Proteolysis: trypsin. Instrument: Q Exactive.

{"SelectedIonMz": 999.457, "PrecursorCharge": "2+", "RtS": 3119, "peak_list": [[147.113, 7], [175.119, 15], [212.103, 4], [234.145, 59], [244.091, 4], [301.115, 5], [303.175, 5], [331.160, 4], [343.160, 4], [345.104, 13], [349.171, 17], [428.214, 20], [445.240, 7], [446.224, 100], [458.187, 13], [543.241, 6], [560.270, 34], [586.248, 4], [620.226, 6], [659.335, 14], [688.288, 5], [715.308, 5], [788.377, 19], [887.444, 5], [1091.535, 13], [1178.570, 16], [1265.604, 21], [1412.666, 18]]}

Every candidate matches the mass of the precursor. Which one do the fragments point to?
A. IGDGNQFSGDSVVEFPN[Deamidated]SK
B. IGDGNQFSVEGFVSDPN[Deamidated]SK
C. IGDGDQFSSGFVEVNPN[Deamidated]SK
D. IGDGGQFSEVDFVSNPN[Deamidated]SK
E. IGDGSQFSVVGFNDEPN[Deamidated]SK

IGDGDQFSSGFVEVNPN[Deamidated]SK (C). The b and y ions that match come to 5 for A, 5 for B, 15 for C, 6 for D and 5 for E.

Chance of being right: 99%
Explained peaks: 147.11 y1, 212.10 NP internal, 234.15 y2, 244.09 DQ internal, 301.12 GDQ internal, 331.16 y3-H2O, 343.16 b4, 345.10 GDGD internal, 349.17 y3, 428.21 y4-H2O, 446.22 y4, 458.19 b5, 543.24 y5-NH3, 560.27 y5, 586.25 b6, 659.34 y6, 715.31 b7-H2O, 788.38 y7, 887.44 y8, 1091.54 y10, 1178.57 y11, 1265.60 y12, 1412.67 y13